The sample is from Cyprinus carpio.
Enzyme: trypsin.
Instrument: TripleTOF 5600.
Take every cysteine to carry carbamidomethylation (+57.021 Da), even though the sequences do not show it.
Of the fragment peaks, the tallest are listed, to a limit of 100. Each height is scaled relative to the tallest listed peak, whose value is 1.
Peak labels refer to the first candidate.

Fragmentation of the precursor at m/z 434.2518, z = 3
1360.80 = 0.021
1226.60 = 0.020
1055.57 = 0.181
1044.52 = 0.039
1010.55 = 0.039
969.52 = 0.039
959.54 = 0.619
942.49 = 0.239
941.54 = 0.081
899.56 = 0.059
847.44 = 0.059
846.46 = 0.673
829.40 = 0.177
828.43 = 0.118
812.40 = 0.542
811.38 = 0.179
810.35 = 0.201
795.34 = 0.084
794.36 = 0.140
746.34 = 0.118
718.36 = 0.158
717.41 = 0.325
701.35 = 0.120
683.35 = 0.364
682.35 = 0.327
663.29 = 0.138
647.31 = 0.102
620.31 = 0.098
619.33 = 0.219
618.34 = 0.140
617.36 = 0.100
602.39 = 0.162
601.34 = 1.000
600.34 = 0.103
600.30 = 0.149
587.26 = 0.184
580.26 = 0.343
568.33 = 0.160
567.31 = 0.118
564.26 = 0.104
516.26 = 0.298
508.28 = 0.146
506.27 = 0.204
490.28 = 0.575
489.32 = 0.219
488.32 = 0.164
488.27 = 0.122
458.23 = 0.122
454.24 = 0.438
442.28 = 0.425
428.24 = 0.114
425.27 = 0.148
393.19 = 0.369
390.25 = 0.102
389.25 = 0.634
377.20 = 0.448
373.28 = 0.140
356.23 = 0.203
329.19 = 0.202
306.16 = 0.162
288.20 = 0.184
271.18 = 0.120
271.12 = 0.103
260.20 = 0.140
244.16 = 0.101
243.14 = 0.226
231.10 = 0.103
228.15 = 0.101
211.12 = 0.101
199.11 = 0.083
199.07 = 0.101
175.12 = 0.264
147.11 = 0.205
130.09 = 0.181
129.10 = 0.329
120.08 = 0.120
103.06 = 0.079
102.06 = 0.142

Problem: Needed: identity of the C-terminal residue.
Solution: Lysine (K)

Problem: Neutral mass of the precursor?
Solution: 1299.734 Da. Working: subtract the proton mass 1.00728 from the m/z, then multiply by 3.

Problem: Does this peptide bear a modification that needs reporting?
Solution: No, none.

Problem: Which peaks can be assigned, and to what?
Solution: [(147.11, "y1 +K"), (373.28, "y3 +LI"), (602.39, "y5 +TQ"), (717.41, "y6 +D"), (846.46, "y7 +E"), (959.54, "y8 +L"), (601.34, "y11++ +GGK"), (130.09, "y1-NH3"), (567.31, "b6-NH3"), (682.35, "b7-NH3"), (129.10, "a2"), (243.14, "internal GGK"), (356.23, "internal GGKL"), (102.06, "E immonium")]

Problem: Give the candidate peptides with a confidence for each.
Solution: VGGKLEDTQLIK, probability 99%

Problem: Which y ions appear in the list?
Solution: y1, y3, y5, y6, y7, y8 and y11.

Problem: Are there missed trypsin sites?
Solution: The sequence shows 1: after K4.

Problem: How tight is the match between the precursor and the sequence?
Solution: The error is -4.8 ppm relative to the theoretical m/z of 434.2539.

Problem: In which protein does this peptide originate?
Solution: T-complex protein 1 subunit epsilon (LOC109070640, A0A8C1XR06), residues 215 to 226; it is shared, with other genes numbering 4.